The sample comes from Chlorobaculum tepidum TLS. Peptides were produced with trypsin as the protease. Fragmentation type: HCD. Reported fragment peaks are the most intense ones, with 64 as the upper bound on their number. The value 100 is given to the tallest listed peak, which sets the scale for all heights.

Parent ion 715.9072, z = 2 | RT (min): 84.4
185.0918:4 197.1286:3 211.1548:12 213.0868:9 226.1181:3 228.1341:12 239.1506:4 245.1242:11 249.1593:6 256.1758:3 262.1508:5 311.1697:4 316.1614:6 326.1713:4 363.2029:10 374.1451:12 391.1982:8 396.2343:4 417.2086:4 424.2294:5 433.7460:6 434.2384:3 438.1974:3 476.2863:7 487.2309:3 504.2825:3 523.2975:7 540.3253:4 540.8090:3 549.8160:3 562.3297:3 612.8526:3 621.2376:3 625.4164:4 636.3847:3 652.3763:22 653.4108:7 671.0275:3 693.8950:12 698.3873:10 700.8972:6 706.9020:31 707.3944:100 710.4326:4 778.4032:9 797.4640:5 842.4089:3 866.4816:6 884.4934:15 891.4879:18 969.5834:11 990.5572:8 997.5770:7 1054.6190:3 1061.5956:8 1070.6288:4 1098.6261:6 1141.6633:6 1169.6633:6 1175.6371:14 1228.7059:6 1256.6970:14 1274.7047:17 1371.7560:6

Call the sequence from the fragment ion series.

The precursor, m/z 715.9072 with charge state 2+, has neutral mass 1429.800 Da.

y series, C-terminal residue first, counted from water plus a proton (19.018):
y2 262.1508: +243.1330 = a gap (could be D + K, or R + S, in either order)
y4 434.2384: +172.0876 = a gap (could be A + T, in either order)
y? 778.4032: +344.1648 = a gap (residues unknown)
y? 891.4879: +113.0847 = L/I
y? 990.5572: +99.0693 = V
y? 1061.5956: +71.0384 = A
y? 1175.6371: +114.0415 = N
y? 1274.7047: +99.0676 = V
From the last y ion up to MH+: 156.10 = R

Start at 1.007 (a proton) and follow the b series from the N-terminus:
b2 256.1758: +255.1685 = a gap (could be R + V, in either order)
b? 540.3253: +284.1495 = a gap (could be Q + R, in either order)
b? 653.4108: +113.0855 = L/I
b? 710.4326: +57.0218 = G
b? 797.4640: +87.0314 = S
b? 884.4934: +87.0294 = S
b? 997.5770: +113.0836 = L/I
b? 1098.6261: +101.0491 = T
b? 1169.6633: +71.0372 = A
b? 1256.6970: +87.0337 = S
From the last b ion to the whole peptide (MH+ - H2O): 156.10 = R

Peptide: RVNAVLGSSITASR | calculated mass: 1429.800 Da. The mass differences alone cannot distinguish L from I.

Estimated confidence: 99%
Peaks accounted for:
| m/z | ion |
|---|---|
| 239.15 | b2-NH3 |
| 245.12 | y2-NH3 |
| 256.18 | b2 |
| 262.15 | y2 |
| 316.16 | y3-NH3 |
| 417.21 | y4-NH3 |
| 424.23 | b4-NH3 |
| 433.75 | b9-H2O^2 |
| 434.24 | y4 |
| 523.30 | b5-NH3 |
| 540.33 | b5 |
| 540.81 | b11-H2O^2 |
| 549.82 | b11^2 |
| 625.42 | a6 |
| 636.38 | b6-NH3 |
| 653.41 | b6 |
| 706.90 | p-H2O^2 |
| 707.39 | p-NH3^2 |
| 710.43 | b7 |
| 778.40 | y8 |
| 797.46 | b8 |
| 866.48 | b9-H2O |
| 884.49 | b9 |
| 891.49 | y9 |
| 969.58 | a10 |
| 990.56 | y10 |
| 997.58 | b10 |
| 1061.60 | y11 |
| 1070.63 | a11 |
| 1098.63 | b11 |
| 1141.66 | a12 |
| 1169.66 | b12 |
| 1175.64 | y12 |
| 1228.71 | a13 |
| 1256.70 | b13 |
| 1274.70 | y13 |